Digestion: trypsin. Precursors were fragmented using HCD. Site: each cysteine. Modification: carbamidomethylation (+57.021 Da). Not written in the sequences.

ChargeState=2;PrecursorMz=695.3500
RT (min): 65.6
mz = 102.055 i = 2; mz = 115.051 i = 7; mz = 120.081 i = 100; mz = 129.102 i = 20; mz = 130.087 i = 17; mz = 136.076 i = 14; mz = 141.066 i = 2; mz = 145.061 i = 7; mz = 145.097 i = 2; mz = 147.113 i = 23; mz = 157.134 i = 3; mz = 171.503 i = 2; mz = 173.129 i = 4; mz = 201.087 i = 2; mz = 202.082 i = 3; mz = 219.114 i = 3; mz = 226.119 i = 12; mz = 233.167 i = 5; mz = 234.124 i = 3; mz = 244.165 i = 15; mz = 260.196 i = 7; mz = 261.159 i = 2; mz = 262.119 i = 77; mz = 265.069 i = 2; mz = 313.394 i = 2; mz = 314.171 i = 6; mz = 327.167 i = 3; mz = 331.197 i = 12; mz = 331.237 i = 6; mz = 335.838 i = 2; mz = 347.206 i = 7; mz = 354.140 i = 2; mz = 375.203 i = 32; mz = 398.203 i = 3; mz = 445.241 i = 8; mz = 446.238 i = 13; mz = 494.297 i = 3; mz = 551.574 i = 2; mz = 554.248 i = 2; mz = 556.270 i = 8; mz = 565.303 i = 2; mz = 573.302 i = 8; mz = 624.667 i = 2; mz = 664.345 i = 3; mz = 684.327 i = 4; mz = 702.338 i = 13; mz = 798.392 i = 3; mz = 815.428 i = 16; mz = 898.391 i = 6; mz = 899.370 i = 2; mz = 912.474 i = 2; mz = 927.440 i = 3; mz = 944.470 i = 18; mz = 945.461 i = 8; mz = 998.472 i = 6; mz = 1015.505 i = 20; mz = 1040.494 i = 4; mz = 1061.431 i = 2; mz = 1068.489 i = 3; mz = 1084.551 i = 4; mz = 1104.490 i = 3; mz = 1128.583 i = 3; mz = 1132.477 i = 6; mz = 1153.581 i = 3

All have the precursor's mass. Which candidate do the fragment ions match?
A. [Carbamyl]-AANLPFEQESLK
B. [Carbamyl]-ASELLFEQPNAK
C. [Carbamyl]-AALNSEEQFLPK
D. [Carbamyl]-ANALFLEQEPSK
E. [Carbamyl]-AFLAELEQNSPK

[Carbamyl]-AFLAELEQNSPK (E). Series b and y, matched ions: 3 for A, 3 for B, 3 for C, 3 for D and 15 for E.

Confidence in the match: fairly high, 90%
Matched peaks: 147.113 = y1 | 244.165 = y2 | 331.197 = y3 | 445.241 = y4 | 573.302 = y5 | 702.338 = y6 | 815.428 = y7 | 944.470 = y8 | 1015.505 = y9 | 1128.583 = y10 | 115.051 = b1 | 262.119 = b2 | 375.203 = b3 | 446.238 = b4 | 945.461 = b8 | 129.102 = y1-H2O | 130.087 = y1-NH3 | 314.171 = y3-NH3 | 556.270 = y5-NH3 | 684.327 = y6-H2O | 798.392 = y7-NH3 | 998.472 = y9-NH3 | 234.124 = a2 | 347.206 = a3 | 201.087 = int AE | 202.082 = int NS | 233.167 = int FL-CO | 261.159 = int FL | 102.055 = imm. E | 120.081 = imm. F